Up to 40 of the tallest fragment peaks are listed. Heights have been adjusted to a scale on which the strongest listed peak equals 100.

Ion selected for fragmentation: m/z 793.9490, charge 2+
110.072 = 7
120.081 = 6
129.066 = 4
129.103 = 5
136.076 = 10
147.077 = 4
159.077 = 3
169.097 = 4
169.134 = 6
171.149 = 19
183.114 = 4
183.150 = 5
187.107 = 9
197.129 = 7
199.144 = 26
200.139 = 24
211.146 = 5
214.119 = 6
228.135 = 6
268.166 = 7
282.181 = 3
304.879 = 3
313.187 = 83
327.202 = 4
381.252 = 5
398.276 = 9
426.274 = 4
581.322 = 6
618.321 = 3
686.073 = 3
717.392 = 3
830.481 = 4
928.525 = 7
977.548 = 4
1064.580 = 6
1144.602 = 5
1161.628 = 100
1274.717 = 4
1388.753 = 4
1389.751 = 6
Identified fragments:
y1	147.08
y5	618.32
y6	717.39
y7	830.48
y8	977.55
y9	1064.58
y10	1161.63
y10++	581.32
y11	1274.72
y12	1388.75
b2	199.14
b3	313.19
b4	426.27
y1-H2O	129.07
y10-NH3	1144.60
a2	171.15
a4	398.28
int(IP-CO)	183.15
int(NI-CO)	200.14
int(IP)	211.15
int(VN)	214.12
int(NI)	228.14
int(VNI)	327.20
F immonium	120.08
y12 isotope	1389.75
Shortlist: {"VVNIPSFIVRLDSQ": "almost certain"}
Calculated monoisotopic mass: 1585.8828 Da
Matched intensity: 81%
Backbone bonds with an ion: 9 of 13
Precursor neutral mass: 1585.883 Da

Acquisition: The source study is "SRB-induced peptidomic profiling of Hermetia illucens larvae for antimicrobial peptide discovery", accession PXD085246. organism=Hermetia illucens. The sample: material: whole larvae; time: fifth-instar larvae, 24 h after challenge; treatment: untreated control; extract: 8 M urea lysate, ultrafiltration filtrate (peptides). Which protease was used? None; the peptides were measured undigested. Fragment spectra were generated by HCD and measured on Q Exactive HF-X.